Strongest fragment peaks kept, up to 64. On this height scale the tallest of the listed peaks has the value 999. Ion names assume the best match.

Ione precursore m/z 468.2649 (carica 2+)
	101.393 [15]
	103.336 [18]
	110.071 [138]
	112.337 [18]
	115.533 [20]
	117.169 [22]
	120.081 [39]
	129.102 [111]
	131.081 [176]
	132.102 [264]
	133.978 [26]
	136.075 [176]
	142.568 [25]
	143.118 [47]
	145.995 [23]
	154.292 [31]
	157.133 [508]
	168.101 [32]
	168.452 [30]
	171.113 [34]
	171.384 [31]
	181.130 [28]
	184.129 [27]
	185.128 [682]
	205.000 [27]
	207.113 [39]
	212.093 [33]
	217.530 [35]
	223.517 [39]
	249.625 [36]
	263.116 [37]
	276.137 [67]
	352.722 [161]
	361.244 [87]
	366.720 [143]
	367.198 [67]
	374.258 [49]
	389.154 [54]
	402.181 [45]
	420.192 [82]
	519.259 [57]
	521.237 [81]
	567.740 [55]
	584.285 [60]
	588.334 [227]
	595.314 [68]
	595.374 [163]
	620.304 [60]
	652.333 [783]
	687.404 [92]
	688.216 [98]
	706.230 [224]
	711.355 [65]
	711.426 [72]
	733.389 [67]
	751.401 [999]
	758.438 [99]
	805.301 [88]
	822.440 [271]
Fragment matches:
mz,ion
132.102,y1 +L
361.244,y3 +KT
595.314,y5 +SM[+15.9949]
652.333,y6 +G
751.401,y7 +V
822.440,y8 +A
185.128,b2 +LA
588.334,y6-CH4SO
687.404,y7-CH4SO
733.389,y7-H2O
367.198,y7-H2O²⁺
758.438,y8-CH4SO
157.133,a2
143.118,int. AV-CO
171.113,int. AV
276.137,int. M[+15.9949]K
420.192,int. GSM[+15.9949]K
Rank 1: LAVGSM[+15.9949]KTL
Match confidence: secure, 99%
Molecular formula: C40H74N10O13S
Explained intensity: 62%
Backbone bonds with an ion: 6 of 8
From protein: Integrin alpha-4 (ITGA4, P13612)
Organism: Homo sapiens
Observed mass: 934.515 Da

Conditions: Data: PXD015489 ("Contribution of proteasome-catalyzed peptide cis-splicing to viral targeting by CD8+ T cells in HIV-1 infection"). Sample species: Homo sapiens. Sample details: strain: CD4.221 HLA-C*03:03 transfectant; material: B cell line cells; treatment: HIV-1 NL4-3 infection; extract: HLA class I-bound peptides (W6/32 immunoprecipitation). The spectra come from peptides that were not subjected to protease digestion. Instrument of acquisition: Orbitrap Fusion Lumos.